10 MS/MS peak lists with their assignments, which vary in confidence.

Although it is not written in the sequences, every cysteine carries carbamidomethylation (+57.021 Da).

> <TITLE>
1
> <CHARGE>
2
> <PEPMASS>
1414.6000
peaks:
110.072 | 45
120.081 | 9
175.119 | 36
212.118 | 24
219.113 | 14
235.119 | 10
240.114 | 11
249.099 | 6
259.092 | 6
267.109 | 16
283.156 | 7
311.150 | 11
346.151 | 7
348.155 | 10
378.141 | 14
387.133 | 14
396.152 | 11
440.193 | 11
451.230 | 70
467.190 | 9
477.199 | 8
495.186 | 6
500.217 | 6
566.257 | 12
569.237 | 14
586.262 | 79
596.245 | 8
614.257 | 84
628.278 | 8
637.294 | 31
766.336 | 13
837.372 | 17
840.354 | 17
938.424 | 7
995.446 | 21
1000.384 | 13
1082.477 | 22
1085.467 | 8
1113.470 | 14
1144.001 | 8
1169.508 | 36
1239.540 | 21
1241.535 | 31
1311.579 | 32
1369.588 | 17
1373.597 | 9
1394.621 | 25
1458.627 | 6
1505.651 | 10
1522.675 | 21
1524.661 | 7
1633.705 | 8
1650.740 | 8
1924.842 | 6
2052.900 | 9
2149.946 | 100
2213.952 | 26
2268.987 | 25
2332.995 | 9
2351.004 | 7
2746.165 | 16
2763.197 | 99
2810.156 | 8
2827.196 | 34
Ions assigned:
  110.072 immonium H
  120.081 immonium F
  175.119 y1
  219.113 b2
  235.119 int. HP
  249.099 int. EH-H2O
  259.092 int. EE
  267.109 int. EH
  348.155 b3
  378.141 int. EEH-H2O
  387.133 int. PEC
  396.152 int. EEH
  451.230 y3
  467.190 int. AEEH
  477.199 b4
  500.217 int. PECL
  566.257 y4
  586.262 a5
  596.245 b5-H2O
  614.257 b5
  628.278 int. PECLQ
  637.294 y5
  766.336 y6
  837.372 y7
  840.354 b7
  938.424 y8
  995.446 y9
  1000.384 b8
  1082.477 y10
  1085.467 a9
  1113.470 b9
  1169.508 y11
  1241.535 b10
  1311.579 y13
  1369.588 b11
  1394.621 y14-CH4SO
  1458.627 y14
  1522.675 y15-CH4SO
  1650.740 y16-CH4SO
  2052.900 y19-CH4SO
  2149.946 y20-CH4SO
  2213.952 y20
  2332.995 y21-H2O
  2351.004 y21
  2827.196 parent
Candidates:
#1 FAEEHPECLQQM[Oxidation]AASSGTAEADFER at M+1 (confidence 0.99)
Molecular formula: C117H175N33O45S2 | Monoisotopic mass: 2826.1861 Da | Matched intensity: 77%

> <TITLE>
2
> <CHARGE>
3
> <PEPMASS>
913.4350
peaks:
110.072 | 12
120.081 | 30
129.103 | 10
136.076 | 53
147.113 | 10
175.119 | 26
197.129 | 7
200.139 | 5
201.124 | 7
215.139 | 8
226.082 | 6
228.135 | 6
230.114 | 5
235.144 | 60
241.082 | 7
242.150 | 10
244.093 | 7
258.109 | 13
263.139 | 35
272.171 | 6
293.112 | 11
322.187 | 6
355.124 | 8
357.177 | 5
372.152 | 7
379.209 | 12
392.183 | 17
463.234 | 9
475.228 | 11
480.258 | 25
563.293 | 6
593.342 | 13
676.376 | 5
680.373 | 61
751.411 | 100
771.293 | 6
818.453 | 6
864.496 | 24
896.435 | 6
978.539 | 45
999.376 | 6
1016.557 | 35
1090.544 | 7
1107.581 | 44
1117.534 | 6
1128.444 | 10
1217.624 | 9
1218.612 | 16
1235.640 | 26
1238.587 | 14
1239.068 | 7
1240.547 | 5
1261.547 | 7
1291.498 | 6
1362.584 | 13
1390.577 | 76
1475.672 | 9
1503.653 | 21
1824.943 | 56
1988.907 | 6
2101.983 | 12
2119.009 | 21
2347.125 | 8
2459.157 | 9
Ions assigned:
  120.081 immonium F
  136.076 immonium Y
  175.119 y1
  197.129 int. IT-H2O
  200.139 int. NL-CO
  201.124 int. SI
  215.139 int. IT
  226.082 int. EN-H2O
  228.135 int. NL
  230.114 int. QE-CO
  235.144 a2
  242.150 int. IQ
  244.093 int. EN
  258.109 int. QE
  263.139 b2
  293.112 int. YE
  322.187 y2
  357.177 int. ENL
  372.152 int. QEN
  379.209 y3
  392.183 b3
  463.234 y4-NH3
  480.258 y4
  593.342 y5
  680.373 y6
  751.411 y7
  864.496 y8
  978.539 y9
  1107.581 y10
  1217.624 y11-H2O
  1218.612 y11-NH3
  1235.640 y11
  1238.587 y22++
  1362.584 a12
  1390.577 b12
  1475.672 a13
  1503.653 b13
  2101.983 y19-NH3
  2119.009 y19
  2347.125 y21
  2459.157 y22-NH3
Candidates:
#1 VYELDERDD[Dehydrated]GSEIQENLASITGFR (confidence 0.25)
#2 VYELDERD[Dehydrated]DGSEIQENLASITGFR (confidence 0.25)
#3 VYELDE[Dehydrated]RDDGSEIQENLASITGFR (confidence 0.15)
#4 VYELD[Dehydrated]ERDDGSEIQENLASITGFR (confidence 0.15)
#5 none of these (confidence 0.20)

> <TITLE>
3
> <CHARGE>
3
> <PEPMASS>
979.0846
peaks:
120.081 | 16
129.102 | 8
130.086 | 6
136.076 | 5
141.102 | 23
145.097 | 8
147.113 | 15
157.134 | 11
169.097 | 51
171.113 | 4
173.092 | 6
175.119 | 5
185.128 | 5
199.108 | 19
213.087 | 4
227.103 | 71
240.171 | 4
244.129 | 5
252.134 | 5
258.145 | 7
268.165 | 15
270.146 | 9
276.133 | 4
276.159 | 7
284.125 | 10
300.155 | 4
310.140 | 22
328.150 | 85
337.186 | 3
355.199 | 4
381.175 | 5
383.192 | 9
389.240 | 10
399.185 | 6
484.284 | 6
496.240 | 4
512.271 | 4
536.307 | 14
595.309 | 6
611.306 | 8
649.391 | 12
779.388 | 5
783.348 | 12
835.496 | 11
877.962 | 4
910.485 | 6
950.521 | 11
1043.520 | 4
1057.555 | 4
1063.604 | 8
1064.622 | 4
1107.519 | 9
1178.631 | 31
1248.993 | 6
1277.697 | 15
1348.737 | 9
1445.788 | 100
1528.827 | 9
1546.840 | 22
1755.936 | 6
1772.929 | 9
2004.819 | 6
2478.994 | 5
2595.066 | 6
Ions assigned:
  120.081 immonium F
  136.076 immonium Y
  145.097 a2
  173.092 b2
  252.134 b3-H2O
  270.146 b3
  276.133 y2-H2O
  783.348 y7
  2004.819 y17
  2478.994 y22-NH3
  2595.066 y23
Candidates:
#1 TAPAVSSTTDQYQFSTDQSVPMGGFQF plus a calcium ion in place of two protons (+37.947 Da), site not determined (confidence 0.40)
#2 none of these (confidence 0.60)

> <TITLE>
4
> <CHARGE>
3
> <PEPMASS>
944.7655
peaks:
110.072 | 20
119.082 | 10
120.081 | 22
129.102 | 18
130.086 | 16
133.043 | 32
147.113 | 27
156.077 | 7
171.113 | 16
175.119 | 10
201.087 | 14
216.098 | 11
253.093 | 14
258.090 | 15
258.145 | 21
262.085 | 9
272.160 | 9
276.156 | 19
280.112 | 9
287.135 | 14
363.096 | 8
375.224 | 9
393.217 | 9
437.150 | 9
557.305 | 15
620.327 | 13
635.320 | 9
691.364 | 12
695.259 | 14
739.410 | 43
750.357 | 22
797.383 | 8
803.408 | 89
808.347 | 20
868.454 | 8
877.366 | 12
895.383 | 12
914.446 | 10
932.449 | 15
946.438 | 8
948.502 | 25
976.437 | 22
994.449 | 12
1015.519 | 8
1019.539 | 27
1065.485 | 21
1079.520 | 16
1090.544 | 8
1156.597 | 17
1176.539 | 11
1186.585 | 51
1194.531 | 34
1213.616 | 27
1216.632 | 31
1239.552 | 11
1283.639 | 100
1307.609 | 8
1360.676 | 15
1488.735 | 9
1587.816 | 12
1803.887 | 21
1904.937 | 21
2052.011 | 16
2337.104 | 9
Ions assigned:
  110.072 immonium H
  120.081 immonium F
  129.102 y1-H2O
  130.086 y1-NH3
  133.043 immonium C(cam)
  147.113 y1
  171.113 b2
  216.098 int. AGS
  258.145 y2-H2O
  272.160 b3
  276.156 y2
  363.096 int. CSD
  375.224 y3
  620.327 y6
  691.364 y7
  948.502 y10
  1019.539 y11
  1156.597 y12
  1213.616 y13
  1360.676 y14
  1488.735 y15
  1587.816 y16
  1803.887 y18
  1904.937 y19
  2052.011 y20
  2337.104 y23-CH4SO
Candidates:
#1 IGTCSDM[Oxidation]FTSEVQFGHAGSLAGSTVEK (confidence 0.99)
Molecular formula: C119H186N32O44S2 | Monoisotopic mass: 2831.2742 Da | Matched intensity: 38%

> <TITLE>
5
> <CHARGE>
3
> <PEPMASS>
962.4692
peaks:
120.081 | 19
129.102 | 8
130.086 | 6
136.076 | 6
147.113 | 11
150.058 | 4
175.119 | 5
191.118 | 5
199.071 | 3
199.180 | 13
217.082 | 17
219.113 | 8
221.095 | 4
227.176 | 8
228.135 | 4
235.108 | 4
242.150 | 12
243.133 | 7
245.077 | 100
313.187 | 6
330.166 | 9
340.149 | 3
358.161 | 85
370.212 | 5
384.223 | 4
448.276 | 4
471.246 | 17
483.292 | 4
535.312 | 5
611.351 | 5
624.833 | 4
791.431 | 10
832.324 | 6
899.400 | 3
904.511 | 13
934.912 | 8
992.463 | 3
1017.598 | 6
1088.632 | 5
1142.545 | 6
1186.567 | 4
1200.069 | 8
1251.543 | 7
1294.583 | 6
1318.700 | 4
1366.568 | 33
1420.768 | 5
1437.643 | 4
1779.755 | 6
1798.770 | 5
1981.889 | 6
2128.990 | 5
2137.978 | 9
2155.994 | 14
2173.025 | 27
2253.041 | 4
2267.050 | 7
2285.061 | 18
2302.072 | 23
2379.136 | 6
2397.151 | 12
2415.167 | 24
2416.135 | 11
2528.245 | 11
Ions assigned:
  129.102 y1-H2O
  130.086 y1-NH3
  147.113 y1
  199.180 int. LI-CO
  217.082 a2
  227.176 int. LI
  242.150 int. IQ
  243.133 int. EL
  245.077 b2
  330.166 a3
  340.149 b3-H2O
  358.161 b3
  370.212 int. IQQ
  448.276 y4
  471.246 b4
  483.292 int. LIQQ
  535.312 y5
  791.431 y7
  904.511 y8
  1017.598 y9
  1088.632 y10
  1142.545 y22-H2O++
  1366.568 b12
  1420.768 y14
  1779.755 b17-H2O
  1981.889 b19
  2155.994 y21-NH3
  2173.025 y21
  2285.061 y22-NH3
  2302.072 y22
  2397.151 y23-H2O
  2415.167 y23
  2528.245 y24
Candidates:
#1 DELIIEGNSLEDVSSSAALIQQSTTVK plus a calcium ion in place of two protons (+37.947 Da), site not determined (confidence 0.90)

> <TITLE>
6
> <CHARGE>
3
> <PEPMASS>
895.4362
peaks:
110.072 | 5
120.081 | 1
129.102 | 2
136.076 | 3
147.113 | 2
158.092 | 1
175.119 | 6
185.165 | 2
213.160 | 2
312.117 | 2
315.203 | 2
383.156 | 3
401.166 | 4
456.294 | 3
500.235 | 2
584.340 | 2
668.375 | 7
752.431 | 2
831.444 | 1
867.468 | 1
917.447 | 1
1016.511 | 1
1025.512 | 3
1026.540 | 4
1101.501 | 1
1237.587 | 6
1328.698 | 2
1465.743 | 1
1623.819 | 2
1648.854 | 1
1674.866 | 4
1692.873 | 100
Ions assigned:
  110.072 immonium H
  158.092 y1-NH3
  175.119 y1
  917.447 y9
  1016.511 y10
  1328.698 y14
  1465.743 y15
Candidates:
#1 SNHTEAGM[Oxidation]CLVHGAALVAEQTQAGGR at M+3 (confidence 0.55)
#2 NRAPSGNAVTGVDLNRNFGYYWGR (confidence 0.05)
#3 none of these (confidence 0.40)

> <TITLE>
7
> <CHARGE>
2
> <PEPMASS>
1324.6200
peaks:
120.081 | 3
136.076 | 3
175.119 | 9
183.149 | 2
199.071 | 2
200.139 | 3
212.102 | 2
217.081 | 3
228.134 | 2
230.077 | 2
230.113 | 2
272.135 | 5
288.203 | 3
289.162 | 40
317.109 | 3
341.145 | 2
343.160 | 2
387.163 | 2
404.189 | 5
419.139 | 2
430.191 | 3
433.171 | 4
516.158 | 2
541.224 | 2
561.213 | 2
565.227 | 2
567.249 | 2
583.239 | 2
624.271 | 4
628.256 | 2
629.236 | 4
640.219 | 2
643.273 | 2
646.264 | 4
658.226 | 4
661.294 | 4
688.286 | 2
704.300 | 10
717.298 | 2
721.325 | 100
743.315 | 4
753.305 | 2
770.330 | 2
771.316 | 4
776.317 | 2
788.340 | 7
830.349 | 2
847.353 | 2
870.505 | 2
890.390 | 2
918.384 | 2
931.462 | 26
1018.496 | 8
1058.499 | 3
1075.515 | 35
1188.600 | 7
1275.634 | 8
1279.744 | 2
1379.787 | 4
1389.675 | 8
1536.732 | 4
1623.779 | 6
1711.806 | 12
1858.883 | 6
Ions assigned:
  120.081 immonium F
  136.076 immonium Y
  175.119 y1
  199.071 int. SE-H2O
  200.139 int. NL-CO
  212.102 b3-H2O
  217.081 int. SE
  228.134 int. NL
  230.077 int. DN
  230.113 b3
  272.135 y2-NH3
  289.162 y2
  317.109 int. SDN
  341.145 b4-H2O
  343.160 int. DNL
  387.163 y3-NH3
  404.189 y3
  419.139 int. SESD
  430.191 int. SDNL
  433.171 int. PGYD
  561.213 b6
  567.249 y4
  624.271 y5
  658.226 b7-NH3
  704.300 y6-NH3
  721.325 y6
  770.330 b8-H2O
  771.316 b8-NH3
  788.340 b8
  918.384 b9-NH3
  931.462 y8
  1018.496 y9
  1075.515 y10
  1188.600 y11
  1275.634 y12
  1389.675 y13
  1536.732 y14
  1623.779 y15
Candidates:
#1 AASESDNLFSSFNSIGSPIPGYDNR at M+3 (confidence 0.99)
Molecular formula: C114H169N31O42 | Monoisotopic mass: 2644.2041 Da | Matched intensity: 81%

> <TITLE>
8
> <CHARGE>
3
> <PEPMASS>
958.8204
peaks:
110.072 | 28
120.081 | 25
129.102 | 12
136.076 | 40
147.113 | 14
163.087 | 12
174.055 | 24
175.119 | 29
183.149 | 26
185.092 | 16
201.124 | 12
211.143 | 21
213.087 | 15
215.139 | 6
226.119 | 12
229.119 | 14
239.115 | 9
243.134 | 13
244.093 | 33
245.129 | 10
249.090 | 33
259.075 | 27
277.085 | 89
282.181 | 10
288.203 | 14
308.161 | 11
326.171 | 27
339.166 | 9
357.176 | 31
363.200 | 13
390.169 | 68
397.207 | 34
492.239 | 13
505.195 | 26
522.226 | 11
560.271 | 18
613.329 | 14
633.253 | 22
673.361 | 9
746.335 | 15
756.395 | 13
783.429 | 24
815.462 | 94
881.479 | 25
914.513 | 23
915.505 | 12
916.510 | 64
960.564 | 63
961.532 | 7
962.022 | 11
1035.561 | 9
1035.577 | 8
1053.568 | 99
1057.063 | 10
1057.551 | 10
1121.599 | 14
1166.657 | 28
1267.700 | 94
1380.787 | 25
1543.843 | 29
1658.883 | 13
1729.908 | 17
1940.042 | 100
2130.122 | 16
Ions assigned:
  110.072 immonium H
  136.076 immonium Y
  175.119 y1
  183.149 int. PL-CO
  201.124 int. LD-CO
  211.143 int. PL
  213.087 b2-CH4SO
  215.139 int. IT
  229.119 int. LD
  239.115 int. HT
  243.134 int. EL
  244.093 int. DQ
  249.090 a2
  259.075 b2-H2O
  277.085 b2
  282.181 int. PLA
  326.171 b3-CH4SO
  357.176 int. LDQ
  363.200 y3
  390.169 b3
  397.207 int. PLAD
  492.239 y4
  505.195 b4
  560.271 int. PLADY
  633.253 b5
  746.335 b6
  815.462 y7
  916.510 y8
  961.532 y17-H2O++
  962.022 y17-NH3++
  1035.561 y9-H2O
  1053.568 y9
  1166.657 y10
  1267.700 y11
  1380.787 y12
  1543.843 y13
  1658.883 y14
  1729.908 y15
  1940.042 y17
Candidates:
#1 M[Oxidation]ELDQIWPLADYITLHTPLIESTR at M+3 (confidence 0.85)
#2 none of these (confidence 0.15)
Molecular formula: C130H203N31O40S | Monoisotopic mass: 2870.4524 Da | Matched intensity: 76%

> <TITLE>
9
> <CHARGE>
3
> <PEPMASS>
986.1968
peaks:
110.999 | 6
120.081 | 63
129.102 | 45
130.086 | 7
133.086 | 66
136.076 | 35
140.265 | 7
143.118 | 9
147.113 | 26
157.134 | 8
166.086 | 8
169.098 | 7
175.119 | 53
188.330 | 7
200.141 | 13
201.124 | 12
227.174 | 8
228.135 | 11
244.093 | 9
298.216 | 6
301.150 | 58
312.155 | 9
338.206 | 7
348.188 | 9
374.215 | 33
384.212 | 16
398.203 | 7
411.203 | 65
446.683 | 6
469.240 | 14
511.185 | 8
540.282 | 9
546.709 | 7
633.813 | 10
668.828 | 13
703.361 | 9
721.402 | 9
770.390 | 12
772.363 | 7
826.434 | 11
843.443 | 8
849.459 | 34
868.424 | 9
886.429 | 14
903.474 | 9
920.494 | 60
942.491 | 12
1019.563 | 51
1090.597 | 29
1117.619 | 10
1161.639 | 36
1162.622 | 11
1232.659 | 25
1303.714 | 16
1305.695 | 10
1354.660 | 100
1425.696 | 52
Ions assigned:
  120.081 immonium F
  169.098 int. PA
  175.119 y1
  200.141 a2
  201.124 int. VT
  227.174 int. IL
  228.135 b2
  244.093 int. N[Deamidated]GA
  301.150 int. ATQ
  312.155 b3-NH3
  374.215 y3
  398.203 b4-H2O
  469.240 int. PATQA
  540.282 int. PATQAA
  721.402 y6
  849.459 y7
  868.424 b9-H2O
  886.429 b9
  903.474 y8-NH3
  920.494 y8
  1019.563 y9
  1090.597 y10
  1161.639 y11
  1303.714 y13
  1354.660 b14
  1425.696 b15
Candidates:
#1 QVTSN[Deamidated]GAINPATQAAILAAAAVAQTFVAQR at M+2 (confidence 0.65)
#2 QVTSNGAIN[Deamidated]PATQAAILAAAAVAQTFVAQR at M+2 (confidence 0.20)

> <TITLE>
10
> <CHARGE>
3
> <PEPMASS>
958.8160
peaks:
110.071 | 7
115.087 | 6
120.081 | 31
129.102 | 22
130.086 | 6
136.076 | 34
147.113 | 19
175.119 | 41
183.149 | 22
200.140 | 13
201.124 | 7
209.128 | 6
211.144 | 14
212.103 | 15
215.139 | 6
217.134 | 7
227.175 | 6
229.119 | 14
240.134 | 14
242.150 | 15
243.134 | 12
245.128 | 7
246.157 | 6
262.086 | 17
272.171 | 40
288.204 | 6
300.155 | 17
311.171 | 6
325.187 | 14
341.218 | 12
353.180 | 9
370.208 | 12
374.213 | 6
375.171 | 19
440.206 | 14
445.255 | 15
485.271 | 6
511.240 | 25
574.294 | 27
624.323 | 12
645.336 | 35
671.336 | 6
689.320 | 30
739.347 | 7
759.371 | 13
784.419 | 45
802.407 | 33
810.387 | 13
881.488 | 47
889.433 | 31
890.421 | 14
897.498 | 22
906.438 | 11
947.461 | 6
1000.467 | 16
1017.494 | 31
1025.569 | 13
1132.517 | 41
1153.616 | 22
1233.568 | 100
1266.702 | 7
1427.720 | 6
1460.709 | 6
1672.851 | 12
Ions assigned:
  120.081 b2-H2O++
  175.119 y1
  201.124 int. SL
  215.139 int. IT
  227.175 int. IL
  229.119 int. DI
  240.134 b2-NH3
  242.150 int. LQ
  243.134 int. EI
  246.157 y2
  262.086 int. M[Oxidation]N
  300.155 int. IGE
  370.208 int. LQQ
  374.213 y3
  375.171 int. IM[Oxidation]N
  445.255 y4
  485.271 b4
  574.294 y5
  671.336 b6
  689.320 y6
  784.419 b7
  802.407 y7
  889.433 y8
  897.498 b8
  1000.467 y9-NH3
  1017.494 y9
  1025.569 b9
  1132.517 y10
  1153.616 b10
  1233.568 y11
  1266.702 b11
  1460.709 y13
Candidates:
#1 KQDIGEILQQIM[Oxidation]NITDQSLDEAQAR at M+1 (confidence 0.99)
Molecular formula: C119H201N35O45S | Monoisotopic mass: 2872.4237 Da | Matched intensity: 58%

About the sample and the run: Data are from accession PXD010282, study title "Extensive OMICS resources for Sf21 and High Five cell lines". Species listed for the study: Spodoptera frugiperda and Trichoplusia ni. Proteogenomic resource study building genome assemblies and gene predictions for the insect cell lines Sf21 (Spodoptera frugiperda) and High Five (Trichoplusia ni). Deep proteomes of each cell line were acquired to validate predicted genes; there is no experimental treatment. Digestion: trypsin. Processing: isotope clusters collapsed and converted to charge 1; other peaks left as measured.